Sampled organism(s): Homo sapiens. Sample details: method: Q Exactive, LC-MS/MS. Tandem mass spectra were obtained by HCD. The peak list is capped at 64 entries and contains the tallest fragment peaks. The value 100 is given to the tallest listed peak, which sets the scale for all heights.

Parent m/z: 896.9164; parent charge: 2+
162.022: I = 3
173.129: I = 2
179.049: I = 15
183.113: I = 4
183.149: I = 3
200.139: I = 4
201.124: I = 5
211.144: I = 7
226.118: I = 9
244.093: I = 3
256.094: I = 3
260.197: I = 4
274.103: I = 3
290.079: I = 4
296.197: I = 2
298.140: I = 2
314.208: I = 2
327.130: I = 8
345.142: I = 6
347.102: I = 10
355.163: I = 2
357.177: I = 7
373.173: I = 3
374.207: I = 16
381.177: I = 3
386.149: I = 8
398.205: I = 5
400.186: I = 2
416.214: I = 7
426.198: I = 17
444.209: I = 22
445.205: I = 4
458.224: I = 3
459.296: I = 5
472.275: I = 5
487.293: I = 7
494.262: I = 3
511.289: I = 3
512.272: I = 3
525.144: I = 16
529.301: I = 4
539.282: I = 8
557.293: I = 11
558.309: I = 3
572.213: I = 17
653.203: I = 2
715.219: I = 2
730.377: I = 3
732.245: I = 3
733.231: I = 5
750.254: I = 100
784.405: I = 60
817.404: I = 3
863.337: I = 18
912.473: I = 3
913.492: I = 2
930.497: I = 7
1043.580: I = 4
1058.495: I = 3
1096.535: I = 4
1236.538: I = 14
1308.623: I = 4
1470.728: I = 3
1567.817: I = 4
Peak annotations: [(173.129, "int. TV-CO"), (179.049, "y1"), (183.113, "int. TV-H2O"), (183.149, "int. IP-CO"), (201.124, "int. TV"), (211.144, "int. IP"), (226.118, "int. PQ"), (244.093, "b3"), (256.094, "int. GDT-H2O"), (274.103, "int. GDT"), (290.079, "y2-H2O"), (296.197, "int. TVI-H2O"), (314.208, "int. TVI"), (327.130, "b4-H2O"), (345.142, "b4"), (347.102, "y3-H2O"), (373.173, "int. GDTV"), (374.207, "int. PLY"), (386.149, "int. PQC(cam)"), (416.214, "a5"), (426.198, "b5-H2O"), (444.209, "b5"), (487.293, "int. IPLY"), (525.144, "y4"), (529.301, "a6"), (539.282, "b6-H2O"), (557.293, "b6"), (572.213, "int. PQC(cam)GE"), (653.203, "y5"), (732.245, "y6-H2O"), (733.231, "y6-NH3"), (750.254, "y6"), (863.337, "y7"), (930.497, "b9"), (1043.580, "b10"), (1236.538, "y10")]
Matches:
#1 AGDTVIPLYIPQC(cam)GEC(cam) [very strong, 99%]
Chemical formula: C77H121N19O26S2; Share of listed intensity explained: 71%; Bond coverage: 9 of 15; Observed mass: 1791.818 Da; Residues whose order the peaks leave open: A1-D3, P7-Y9, C13-E15